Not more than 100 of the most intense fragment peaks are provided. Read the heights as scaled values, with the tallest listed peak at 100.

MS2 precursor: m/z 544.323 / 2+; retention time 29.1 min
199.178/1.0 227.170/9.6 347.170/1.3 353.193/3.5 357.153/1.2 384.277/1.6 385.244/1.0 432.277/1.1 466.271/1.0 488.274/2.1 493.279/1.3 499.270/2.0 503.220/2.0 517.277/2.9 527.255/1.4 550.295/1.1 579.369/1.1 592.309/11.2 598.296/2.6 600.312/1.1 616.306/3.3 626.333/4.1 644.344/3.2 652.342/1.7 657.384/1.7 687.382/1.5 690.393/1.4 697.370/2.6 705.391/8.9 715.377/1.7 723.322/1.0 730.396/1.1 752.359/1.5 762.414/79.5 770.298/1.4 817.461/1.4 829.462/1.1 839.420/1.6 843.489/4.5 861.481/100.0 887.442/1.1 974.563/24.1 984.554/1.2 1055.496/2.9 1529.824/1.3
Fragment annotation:
y4+ 432.277
y5+ 592.309
y6+ 705.391
y7+ 762.414
y8+ 861.481
y9+ 974.563
y6-H2O+ 687.382
a2+ 199.178
Proposed peptides:
1) ILVGIC[Carbamidomethyl]TIAK (99%)
Mods: carbamidomethylation on C6
Molecular formula: C49H90N12O13S
Calculated mass: 1086.6471 Da
Backbone bonds with an ion: 6 of 9
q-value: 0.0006
Protein match: PCI domain-containing protein (PDIGIT_LOCUS8733, A0A9W4UFS5)
Protein's organism: Periconia digitata

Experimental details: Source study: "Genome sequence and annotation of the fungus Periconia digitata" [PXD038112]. The sample was prepared from Periconia digitata. The sample: strain: Y3 (CNCM I-4278); material: mycelium. The sample was digested using trypsin. Acquired on timsTOF Pro.